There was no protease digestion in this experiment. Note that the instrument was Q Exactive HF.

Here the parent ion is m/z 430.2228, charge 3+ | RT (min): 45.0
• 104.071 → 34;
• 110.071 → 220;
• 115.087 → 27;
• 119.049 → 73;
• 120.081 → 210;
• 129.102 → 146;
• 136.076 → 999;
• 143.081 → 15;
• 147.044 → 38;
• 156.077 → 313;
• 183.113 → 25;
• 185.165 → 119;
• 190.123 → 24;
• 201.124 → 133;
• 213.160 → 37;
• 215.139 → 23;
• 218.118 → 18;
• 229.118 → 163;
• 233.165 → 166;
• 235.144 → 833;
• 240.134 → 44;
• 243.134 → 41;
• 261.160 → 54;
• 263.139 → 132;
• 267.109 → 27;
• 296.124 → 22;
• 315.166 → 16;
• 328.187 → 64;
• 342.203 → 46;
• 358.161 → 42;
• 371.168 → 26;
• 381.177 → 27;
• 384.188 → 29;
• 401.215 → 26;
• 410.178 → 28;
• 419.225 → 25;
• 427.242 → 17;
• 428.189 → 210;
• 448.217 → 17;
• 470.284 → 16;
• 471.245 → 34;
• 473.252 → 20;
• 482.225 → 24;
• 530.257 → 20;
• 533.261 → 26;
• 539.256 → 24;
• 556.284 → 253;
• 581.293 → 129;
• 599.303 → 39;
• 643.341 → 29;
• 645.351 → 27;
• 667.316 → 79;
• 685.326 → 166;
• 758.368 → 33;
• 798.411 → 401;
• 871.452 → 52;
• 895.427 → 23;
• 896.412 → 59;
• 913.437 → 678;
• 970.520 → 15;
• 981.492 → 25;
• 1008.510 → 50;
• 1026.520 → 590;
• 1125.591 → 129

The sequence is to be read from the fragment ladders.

For the precursor at m/z 430.2228 in charge state 3+, the neutral mass is 1287.647 Da.

y ions in order from the C-terminus, measured from water plus a proton (19.018):
y1 156.077: +137.059 = H
y3 371.168: +215.091 = tentatively N + T, or Q + S, order unknown
y4 428.189: +57.021 = G
y5 556.284: +128.095 = K
y6 685.326: +129.042 = E
y7 798.411: +113.085 = L/I
y8 913.437: +115.026 = D
y9 1026.520: +113.083 = L/I
y10 1125.591: +99.071 = V
Last y ion to MH+: 163.06 = Y

Together the steps give YVLDLEKG{215.091}H, with each open stretch written as its mass. Any L could be I.

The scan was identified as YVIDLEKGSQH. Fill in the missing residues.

215.091 = SQ (calculated 215.091)
The peptide's calculated mass is 1287.646 Da.

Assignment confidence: 0.99
Fragment ions: 156.077 = y1 +H, 371.168 = y3 +SQ, 428.189 = y4 +G, 556.284 = y5 +K, 685.326 = y6 +E, 798.411 = y7 +L, 913.437 = y8 +D, 1026.520 = y9 +I, 1125.591 = y10 +V, 263.139 = b2 +YV, 267.109 = y2-NH3, 410.178 = y4-H2O, 539.256 = y5-NH3, 667.316 = y6-H2O, 895.427 = y8-H2O, 896.412 = y8-NH3, 448.217 = y8-H2O^2, 1008.510 = y9-H2O, 235.144 = a2, 185.165 = internal VI-CO, 201.124 = internal ID-CO, 213.160 = internal VI, 215.139 = internal LE-CO, 229.118 = internal ID, 243.134 = internal LE, 315.166 = internal EKG, 328.187 = internal VID, 342.203 = internal IDL, 358.161 = internal DLE, 401.215 = internal KGSQ, 471.245 = internal IDLE, 110.071 = imm. H, 136.076 = imm. Y